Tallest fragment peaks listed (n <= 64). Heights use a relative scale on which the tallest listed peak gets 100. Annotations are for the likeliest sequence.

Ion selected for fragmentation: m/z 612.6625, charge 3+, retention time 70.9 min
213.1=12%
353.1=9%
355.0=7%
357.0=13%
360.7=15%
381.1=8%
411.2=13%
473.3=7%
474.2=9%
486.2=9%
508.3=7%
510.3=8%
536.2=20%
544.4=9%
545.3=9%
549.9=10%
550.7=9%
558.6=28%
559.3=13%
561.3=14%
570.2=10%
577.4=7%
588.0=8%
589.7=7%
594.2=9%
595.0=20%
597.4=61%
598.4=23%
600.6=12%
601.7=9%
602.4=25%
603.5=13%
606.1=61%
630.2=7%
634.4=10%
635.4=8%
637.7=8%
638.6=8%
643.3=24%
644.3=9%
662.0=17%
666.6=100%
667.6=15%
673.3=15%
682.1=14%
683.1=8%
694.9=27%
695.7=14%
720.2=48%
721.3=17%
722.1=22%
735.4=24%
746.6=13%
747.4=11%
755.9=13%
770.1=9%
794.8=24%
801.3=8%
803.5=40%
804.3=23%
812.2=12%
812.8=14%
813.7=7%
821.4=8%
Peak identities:
mz,ion
720.2,y6
821.4,y7
597.4,y11²⁺
755.9,y14²⁺
213.1,b2
473.3,b4
544.4,b5
643.3,b6
508.3,b10²⁺
803.5,y15-H2O²⁺ or y7-H2O
644.3,b6 isotope
721.3,y6 isotope
Peptide call: VILFAVPGAFTPTC(+57.02)SQK
Confidence: very likely
Other possibilities: none in contention
Monoisotopic mass: 1834.9651 Da
Precursor mass error: +0.3 ppm
Stretches of unproven order: V1-I2, P7-F10, P12-K17

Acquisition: The peptides come from proteins digested with trypsin. For these spectra the fragmentation method was CID. Expect fragment mass errors of up to 0.5 m/z.